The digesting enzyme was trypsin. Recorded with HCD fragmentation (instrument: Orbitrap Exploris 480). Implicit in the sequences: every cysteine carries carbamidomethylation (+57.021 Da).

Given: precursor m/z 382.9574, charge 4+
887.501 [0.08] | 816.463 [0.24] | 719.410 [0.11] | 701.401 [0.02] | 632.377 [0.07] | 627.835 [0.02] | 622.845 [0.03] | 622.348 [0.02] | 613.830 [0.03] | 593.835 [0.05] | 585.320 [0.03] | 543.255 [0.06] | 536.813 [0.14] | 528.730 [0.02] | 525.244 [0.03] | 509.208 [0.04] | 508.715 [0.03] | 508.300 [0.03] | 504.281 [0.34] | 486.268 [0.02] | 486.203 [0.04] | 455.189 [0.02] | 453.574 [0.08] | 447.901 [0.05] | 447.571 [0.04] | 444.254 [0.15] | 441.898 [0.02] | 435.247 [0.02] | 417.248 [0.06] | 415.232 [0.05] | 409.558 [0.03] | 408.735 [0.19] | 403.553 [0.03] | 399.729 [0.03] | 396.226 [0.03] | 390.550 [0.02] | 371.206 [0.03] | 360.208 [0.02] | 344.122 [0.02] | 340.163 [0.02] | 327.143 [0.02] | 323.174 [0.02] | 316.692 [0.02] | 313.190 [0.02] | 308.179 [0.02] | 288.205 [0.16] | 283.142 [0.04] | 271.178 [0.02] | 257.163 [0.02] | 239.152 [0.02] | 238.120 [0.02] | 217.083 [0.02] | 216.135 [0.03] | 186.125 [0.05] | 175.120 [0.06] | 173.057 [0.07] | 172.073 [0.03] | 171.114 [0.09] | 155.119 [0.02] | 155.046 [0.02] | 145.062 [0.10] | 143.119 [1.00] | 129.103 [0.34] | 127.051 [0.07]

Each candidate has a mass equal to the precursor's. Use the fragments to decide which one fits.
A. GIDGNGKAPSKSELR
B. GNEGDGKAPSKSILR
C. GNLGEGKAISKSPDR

Answer: A
Matched b and y ion counts: 20 for A, 3 for B and 3 for C.

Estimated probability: 0.99
Identified fragments: y1 175.120 | y2 288.205 | y3 417.248 | y4 504.281 | y5 632.377 | y5 2+ 316.692 | y6 719.410 | y6 2+ 360.208 | y7 816.463 | y7 2+ 408.735 | y8 887.501 | y8 2+ 444.254 | y9 2+ 508.300 | y10 2+ 536.813 | y11 2+ 593.835 | y11 3+ 396.226 | y12 2+ 622.348 | y12 3+ 415.232 | y13 3+ 453.574 | b2 171.114 | y2-NH3 271.178 | y4-H2O 486.268 | y5-NH3 2+ 308.179 | y6-H2O 701.401 | y7-H2O 2+ 399.729 | y8-H2O 2+ 435.247 | y11-NH3 2+ 585.320 | y12-NH3 2+ 613.830 | a2 143.119 | internal DG-CO 145.062 | internal GN 172.073 | internal DG 173.057 | internal GK 186.125 | internal SK 216.135 | internal SE 217.083 | internal GKA 257.163 | internal PSK 313.190 | internal DGNG 344.122 | internal NGKA 371.206 | y12 2+ isotope 622.845